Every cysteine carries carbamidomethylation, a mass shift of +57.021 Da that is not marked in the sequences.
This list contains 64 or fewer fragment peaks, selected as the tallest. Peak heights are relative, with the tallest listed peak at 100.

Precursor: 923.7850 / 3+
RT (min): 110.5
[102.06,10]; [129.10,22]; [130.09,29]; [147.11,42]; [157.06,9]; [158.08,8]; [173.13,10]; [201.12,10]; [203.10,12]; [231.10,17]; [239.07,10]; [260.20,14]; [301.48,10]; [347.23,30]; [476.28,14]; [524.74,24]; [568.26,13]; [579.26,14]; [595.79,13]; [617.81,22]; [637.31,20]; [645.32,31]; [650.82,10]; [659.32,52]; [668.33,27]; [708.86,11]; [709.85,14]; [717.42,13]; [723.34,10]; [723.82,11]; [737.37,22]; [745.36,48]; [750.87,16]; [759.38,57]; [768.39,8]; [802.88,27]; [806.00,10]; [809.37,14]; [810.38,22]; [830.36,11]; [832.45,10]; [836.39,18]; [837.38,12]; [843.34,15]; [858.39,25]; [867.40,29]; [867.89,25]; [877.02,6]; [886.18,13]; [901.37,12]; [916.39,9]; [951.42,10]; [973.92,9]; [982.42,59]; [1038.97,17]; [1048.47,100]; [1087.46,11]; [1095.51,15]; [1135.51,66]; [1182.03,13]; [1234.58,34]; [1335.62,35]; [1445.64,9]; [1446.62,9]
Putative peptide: no peptide assigned

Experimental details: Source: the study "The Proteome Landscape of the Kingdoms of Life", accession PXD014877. Recorded for this sample: organism: Gallus gallus; fraction: high-pH fraction 7. For digestion, trypsin was used. MS2 spectra: HCD, acquired on Q Exactive.